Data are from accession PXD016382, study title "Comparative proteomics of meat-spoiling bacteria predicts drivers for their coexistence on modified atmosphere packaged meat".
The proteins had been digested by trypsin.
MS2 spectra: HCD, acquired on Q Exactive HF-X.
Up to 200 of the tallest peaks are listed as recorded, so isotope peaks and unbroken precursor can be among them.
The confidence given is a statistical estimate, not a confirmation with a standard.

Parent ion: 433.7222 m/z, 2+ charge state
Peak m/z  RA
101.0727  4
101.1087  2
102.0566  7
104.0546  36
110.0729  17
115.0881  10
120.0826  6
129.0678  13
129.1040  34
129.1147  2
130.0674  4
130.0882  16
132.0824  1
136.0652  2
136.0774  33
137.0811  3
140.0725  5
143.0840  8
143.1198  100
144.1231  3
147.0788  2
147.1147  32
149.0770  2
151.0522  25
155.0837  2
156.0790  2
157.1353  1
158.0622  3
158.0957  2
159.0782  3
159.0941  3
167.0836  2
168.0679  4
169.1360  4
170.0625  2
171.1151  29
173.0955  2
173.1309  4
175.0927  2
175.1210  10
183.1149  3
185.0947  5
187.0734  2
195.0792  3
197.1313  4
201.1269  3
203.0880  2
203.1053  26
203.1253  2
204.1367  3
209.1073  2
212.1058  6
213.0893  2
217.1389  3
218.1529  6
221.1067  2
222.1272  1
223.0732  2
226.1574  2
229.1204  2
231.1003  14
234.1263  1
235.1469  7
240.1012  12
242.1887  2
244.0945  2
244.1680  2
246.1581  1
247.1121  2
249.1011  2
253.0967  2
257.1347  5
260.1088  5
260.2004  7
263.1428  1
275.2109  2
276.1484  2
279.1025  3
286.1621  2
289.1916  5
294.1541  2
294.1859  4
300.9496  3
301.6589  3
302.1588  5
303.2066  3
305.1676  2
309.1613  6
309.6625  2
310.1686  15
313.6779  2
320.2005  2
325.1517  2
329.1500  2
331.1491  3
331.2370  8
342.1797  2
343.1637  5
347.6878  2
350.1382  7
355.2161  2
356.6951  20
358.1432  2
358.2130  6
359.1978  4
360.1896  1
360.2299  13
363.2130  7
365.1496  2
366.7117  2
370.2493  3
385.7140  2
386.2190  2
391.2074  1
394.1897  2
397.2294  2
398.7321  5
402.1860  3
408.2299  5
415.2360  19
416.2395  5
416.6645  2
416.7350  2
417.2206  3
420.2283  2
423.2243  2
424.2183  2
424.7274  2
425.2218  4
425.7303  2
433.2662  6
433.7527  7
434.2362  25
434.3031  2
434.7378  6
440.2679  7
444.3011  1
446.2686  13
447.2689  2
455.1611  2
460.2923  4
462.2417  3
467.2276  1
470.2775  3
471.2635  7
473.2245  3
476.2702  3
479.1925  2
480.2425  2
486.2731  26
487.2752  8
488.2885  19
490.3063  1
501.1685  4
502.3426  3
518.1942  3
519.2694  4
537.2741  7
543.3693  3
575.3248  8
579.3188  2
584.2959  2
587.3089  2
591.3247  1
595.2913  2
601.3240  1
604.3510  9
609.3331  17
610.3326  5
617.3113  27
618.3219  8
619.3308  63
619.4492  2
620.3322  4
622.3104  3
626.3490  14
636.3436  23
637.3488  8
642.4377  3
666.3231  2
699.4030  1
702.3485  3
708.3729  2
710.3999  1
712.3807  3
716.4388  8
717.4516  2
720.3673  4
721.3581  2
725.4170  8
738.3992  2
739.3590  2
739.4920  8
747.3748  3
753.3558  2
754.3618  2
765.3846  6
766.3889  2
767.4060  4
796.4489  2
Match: TEVENFK
Conf.: 90%
Next best: none close
Modified residues: none
Elemental formula: C38H59N9O14
Theoretical neutral mass: 865.4181 Da
Precursor mass error: +13.5 ppm
Backbone bonds with an ion: 6 of 6
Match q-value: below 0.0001
Precursor neutral mass: 865.430 Da
Residues the ladder does not order: none
Identified fragments: 147.1147 y1 | 294.1859 y2 | 408.2299 y3 | 537.2741 y4 | 636.3436 y5 | 765.3846 y6 | 231.1003 b2 | 129.1040 y1-H2O | 130.0882 y1-NH3 | 391.2074 y3-NH3 | 747.3748 y6-H2O | 213.0893 b2-H2O | 203.1053 a2 | 101.1087 immonium K | 102.0566 immonium E | 120.0826 immonium F | 637.3488 y5 13C | 766.3889 y6 13C
Another precursor seems to contribute: AAVWHGVK (2+), giving 143.0840 b2 | 303.2066 y3 | 440.2679 y4 | 626.3490 y5 | 725.4170 y6